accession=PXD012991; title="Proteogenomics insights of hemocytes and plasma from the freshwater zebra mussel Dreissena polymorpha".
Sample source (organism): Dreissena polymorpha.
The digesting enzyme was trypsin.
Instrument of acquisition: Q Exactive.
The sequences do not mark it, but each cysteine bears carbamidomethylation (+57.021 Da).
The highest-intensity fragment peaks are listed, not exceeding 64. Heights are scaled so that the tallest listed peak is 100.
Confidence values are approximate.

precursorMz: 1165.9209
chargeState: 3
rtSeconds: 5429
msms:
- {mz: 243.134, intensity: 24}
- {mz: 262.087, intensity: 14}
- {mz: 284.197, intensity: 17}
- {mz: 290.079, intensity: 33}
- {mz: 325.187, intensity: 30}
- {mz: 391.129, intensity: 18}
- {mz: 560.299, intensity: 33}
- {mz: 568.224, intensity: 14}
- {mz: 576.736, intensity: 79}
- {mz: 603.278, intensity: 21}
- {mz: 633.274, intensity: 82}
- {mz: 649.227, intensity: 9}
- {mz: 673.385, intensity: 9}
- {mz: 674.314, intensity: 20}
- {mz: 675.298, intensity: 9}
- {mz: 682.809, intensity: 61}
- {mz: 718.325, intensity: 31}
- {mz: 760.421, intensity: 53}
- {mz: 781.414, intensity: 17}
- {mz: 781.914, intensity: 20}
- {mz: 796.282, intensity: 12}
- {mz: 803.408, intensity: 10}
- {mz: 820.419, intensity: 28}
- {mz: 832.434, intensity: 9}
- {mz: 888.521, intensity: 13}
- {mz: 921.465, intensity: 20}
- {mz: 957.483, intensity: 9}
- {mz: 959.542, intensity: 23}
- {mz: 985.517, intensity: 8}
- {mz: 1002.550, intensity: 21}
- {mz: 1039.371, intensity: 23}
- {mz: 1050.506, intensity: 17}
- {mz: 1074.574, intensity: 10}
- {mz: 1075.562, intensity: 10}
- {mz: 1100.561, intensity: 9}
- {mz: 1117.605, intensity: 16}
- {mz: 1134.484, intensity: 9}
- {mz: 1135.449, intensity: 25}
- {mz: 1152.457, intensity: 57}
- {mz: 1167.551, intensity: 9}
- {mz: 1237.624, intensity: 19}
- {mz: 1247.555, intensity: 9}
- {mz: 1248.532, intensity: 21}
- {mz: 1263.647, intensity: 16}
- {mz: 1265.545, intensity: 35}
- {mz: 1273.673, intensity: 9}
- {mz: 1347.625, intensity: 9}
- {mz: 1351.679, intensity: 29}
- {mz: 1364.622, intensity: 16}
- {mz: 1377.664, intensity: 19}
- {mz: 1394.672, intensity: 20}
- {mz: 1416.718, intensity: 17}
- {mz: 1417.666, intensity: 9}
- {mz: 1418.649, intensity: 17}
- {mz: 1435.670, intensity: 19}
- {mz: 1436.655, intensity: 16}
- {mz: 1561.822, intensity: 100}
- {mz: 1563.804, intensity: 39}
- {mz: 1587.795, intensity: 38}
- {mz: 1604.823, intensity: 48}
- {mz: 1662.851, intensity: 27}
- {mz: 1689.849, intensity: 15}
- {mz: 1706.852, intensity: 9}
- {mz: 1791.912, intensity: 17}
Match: unknown
Precursor neutral mass: 3494.741 Da